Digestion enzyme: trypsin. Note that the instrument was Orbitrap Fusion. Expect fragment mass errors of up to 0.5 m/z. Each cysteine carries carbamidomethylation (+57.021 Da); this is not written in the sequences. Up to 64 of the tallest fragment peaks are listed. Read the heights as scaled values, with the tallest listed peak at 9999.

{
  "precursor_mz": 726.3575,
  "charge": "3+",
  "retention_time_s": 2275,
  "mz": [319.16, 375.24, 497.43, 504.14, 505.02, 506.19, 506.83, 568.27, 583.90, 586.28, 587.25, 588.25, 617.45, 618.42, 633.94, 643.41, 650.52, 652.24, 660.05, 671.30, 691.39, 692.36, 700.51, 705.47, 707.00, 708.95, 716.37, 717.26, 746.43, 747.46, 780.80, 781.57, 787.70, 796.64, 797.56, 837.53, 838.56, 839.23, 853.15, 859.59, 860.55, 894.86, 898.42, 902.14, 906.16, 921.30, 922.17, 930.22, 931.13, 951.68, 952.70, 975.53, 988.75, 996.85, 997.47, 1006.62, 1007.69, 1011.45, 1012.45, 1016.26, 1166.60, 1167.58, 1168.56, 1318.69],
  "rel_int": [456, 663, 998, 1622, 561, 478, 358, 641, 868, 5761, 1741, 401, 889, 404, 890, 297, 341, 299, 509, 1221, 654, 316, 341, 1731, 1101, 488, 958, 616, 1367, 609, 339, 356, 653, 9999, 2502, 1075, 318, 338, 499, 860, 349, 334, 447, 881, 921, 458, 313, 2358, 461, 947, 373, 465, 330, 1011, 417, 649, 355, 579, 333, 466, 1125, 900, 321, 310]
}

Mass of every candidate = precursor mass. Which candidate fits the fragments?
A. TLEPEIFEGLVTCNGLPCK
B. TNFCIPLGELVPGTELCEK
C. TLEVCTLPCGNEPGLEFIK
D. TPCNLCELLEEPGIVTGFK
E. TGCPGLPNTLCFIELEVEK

E, that is, TGCPGLPNTLCFIELEVEK.

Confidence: 0.99
Identified fragments:
319.16 b3
375.24 y3
497.43 b10-18^2
504.14 y8^2 or y4
568.27 b6-18
583.90 y9^2
586.28 b6 or b11^2
617.45 y5
618.42 y5 iso1
716.37 b13^2
746.43 y6
747.46 y6 iso1
796.64 y13^2
837.53 b15^2
853.15 y14^2
859.59 y7
860.55 y7 iso1
898.42 b9
902.14 b16^2
930.22 y16^2
951.68 b17^2
1006.62 y8
1007.69 y8 iso1
1011.45 b10
1012.45 b10 iso1
1166.60 y9
1167.58 y9 iso1
1318.69 b12